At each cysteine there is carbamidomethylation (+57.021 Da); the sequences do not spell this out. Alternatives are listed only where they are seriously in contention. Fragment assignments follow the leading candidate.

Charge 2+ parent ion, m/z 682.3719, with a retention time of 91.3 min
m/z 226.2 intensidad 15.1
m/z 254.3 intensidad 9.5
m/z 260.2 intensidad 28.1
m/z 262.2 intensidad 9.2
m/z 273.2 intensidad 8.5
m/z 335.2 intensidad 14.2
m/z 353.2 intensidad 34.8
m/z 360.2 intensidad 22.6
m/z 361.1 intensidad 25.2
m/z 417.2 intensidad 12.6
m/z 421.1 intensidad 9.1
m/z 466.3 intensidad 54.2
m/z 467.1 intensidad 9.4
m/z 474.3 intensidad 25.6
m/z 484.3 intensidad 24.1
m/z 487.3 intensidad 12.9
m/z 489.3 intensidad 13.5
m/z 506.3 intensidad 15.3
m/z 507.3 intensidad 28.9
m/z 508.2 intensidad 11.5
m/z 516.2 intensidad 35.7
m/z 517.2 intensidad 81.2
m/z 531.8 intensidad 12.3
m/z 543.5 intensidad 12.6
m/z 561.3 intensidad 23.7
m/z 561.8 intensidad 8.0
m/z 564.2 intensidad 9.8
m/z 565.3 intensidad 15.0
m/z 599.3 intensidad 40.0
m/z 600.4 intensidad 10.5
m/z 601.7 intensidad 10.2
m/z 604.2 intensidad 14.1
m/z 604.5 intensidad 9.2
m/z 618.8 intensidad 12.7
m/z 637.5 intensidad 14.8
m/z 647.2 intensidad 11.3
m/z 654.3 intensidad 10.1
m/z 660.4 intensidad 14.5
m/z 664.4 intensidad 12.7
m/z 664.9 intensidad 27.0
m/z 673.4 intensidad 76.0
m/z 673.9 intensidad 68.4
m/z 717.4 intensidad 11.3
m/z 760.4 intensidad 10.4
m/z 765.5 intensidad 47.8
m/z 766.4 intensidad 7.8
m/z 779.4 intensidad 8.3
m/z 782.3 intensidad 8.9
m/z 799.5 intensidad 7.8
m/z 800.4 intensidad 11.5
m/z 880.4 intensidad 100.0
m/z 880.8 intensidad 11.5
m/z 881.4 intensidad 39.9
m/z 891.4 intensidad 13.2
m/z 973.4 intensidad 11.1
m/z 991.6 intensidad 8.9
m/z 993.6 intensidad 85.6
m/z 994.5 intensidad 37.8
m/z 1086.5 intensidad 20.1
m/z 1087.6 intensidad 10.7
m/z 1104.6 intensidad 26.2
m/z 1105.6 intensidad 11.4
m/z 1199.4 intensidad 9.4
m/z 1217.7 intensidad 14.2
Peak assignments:
260.2 y2
474.3 y4
637.5 y5
765.5 y6
880.4 y7
993.6 y8
561.3 y9++
484.3 b4
599.3 b5
991.6 b8
1104.6 b9
1217.7 b10
353.2 b3-H2O
466.3 b4-H2O
973.4 b8-H2O
1086.5 b9-H2O
673.4 precursor-H2O++
467.1 b4-H2O iso1
600.4 b5 iso1
766.4 y6 iso1
994.5 y8 iso1
1105.6 b9 iso1
Shortlist: {"[Formyl]-VDKLDQYTILK": "85%"}
Elemental formula: C62H102N14O20
Precursor mass error: -7.5 ppm
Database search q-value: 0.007

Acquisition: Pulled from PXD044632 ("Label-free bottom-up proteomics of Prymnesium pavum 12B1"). The sample was sourced from Prymnesium parvum. Experimental condition: strain: 12B1; material: lyophilized cell pellet; extract: tryptic peptides (urea/SDS lysate). For digestion, trypsin was used. Spectra were recorded on Orbitrap Fusion using CID fragmentation. Low-resolution MS/MS; allow 0.5 m/z on fragment masses.